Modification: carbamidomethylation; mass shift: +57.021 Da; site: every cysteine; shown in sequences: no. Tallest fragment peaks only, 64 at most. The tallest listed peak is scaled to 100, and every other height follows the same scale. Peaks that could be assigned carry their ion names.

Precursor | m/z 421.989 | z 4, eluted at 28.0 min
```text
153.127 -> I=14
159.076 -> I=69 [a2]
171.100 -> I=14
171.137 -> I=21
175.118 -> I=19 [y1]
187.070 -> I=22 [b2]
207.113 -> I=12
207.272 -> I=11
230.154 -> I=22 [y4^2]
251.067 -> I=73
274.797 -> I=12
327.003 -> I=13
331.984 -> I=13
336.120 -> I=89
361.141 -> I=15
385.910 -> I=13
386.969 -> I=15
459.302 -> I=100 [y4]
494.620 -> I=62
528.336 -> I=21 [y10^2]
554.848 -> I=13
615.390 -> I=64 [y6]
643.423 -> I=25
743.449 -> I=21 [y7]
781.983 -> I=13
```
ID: DAQDSLKLAQGVGKVR
How sure: fairly high
Elemental formula: C71H125N23O24 | Calculated monoisotopic mass: 1683.9268 Da | Matched intensity: 44% | Bonds covered: 6 of 15 | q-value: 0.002 | Measured neutral mass: 1683.927 Da | Residues the ladder does not order: D1-A2, Q3-L6, K7-A9, G11-V12, G13-V15

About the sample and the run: The digestion used trypsin. Instrument and fragmentation method: Orbitrap Fusion Lumos, HCD.